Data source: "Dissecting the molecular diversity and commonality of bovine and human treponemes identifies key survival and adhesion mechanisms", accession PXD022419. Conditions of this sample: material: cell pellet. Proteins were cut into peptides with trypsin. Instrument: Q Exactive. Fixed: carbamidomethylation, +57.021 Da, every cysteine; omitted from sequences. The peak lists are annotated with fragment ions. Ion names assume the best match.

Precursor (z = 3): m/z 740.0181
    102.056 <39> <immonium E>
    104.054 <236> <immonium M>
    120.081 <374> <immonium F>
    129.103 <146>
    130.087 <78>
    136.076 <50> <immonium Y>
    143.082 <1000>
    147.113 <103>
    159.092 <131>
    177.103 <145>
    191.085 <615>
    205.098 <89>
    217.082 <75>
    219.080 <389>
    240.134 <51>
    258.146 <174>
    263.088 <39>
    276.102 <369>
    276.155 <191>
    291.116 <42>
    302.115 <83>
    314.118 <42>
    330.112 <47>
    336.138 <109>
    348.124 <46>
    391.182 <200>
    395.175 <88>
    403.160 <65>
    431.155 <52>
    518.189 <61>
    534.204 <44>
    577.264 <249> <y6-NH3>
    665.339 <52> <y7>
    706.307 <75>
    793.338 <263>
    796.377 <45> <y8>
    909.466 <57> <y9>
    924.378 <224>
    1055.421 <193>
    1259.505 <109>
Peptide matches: {"KYESCEVDNAIIMAAGFGSR": "60%", "anything else": "40%"}
Measured neutral mass: 2217.032 Da
Likely interfering peptide: SMGFMMSEWDEK [z=2] - 147.113 y1, 219.080 b2, 276.102 b3, 276.155 y2, 391.182 y3, 706.307 y5, 793.338 y6, 924.378 y7, 1055.421 y8, 1259.505 y10